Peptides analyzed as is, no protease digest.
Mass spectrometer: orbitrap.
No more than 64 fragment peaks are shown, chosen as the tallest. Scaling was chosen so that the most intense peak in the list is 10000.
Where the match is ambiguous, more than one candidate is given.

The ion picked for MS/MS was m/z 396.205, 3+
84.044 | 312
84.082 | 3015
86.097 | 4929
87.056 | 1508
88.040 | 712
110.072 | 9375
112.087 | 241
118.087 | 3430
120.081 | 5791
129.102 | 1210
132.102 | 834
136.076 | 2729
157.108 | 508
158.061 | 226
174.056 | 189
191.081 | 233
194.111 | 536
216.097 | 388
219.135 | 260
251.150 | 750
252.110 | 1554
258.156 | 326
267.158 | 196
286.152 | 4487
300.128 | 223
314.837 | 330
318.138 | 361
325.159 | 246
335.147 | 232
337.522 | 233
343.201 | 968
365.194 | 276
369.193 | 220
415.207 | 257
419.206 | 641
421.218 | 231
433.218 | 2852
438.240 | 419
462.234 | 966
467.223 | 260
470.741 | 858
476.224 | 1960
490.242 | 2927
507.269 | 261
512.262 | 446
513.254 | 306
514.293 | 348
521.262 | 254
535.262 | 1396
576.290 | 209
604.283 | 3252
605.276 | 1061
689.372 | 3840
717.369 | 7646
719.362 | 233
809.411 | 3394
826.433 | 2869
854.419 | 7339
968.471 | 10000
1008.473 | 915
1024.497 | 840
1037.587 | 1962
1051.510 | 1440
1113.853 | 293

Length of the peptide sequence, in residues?
Its length is 10 residues.

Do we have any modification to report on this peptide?
No, there is none to report.

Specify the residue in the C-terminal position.
Valine, V.

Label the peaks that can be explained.
84.044 imm E-H2O, 86.097 imm L/I, 87.056 imm N, 110.072 imm H, 112.087 imm R-NH3, 118.087 y1, 120.081 imm F, 216.097 int NT, 219.135 y2, 251.150 int LH, 252.110 int HN, 258.156 a2, 286.152 b2, 365.194 int NLH, 415.207 b3-H2O, 419.206 b7-NH3++, 433.218 b3, 476.224 b8-NH3++, 490.242 b4, 535.262 b9++, 576.290 a5, 604.283 b5, 689.372 a6, 717.369 b6, 826.433 a7, 854.419 b7, 968.471 b8, 1051.510 b9-H2O

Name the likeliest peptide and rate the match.
REFGNLHNTV [99%]

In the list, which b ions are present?
b2, b3, b4, b5, b6, b7, b8 and b9.

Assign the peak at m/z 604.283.
The peak at m/z 604.283 comes from b5, that is, the first 5 residues (REFGN), charge 1+.

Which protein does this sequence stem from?
Ubiquitin carboxyl-terminal hydrolase 24 (USP24, Q9UPU5), residues 2335 to 2344.

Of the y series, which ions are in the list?
y1 and y2.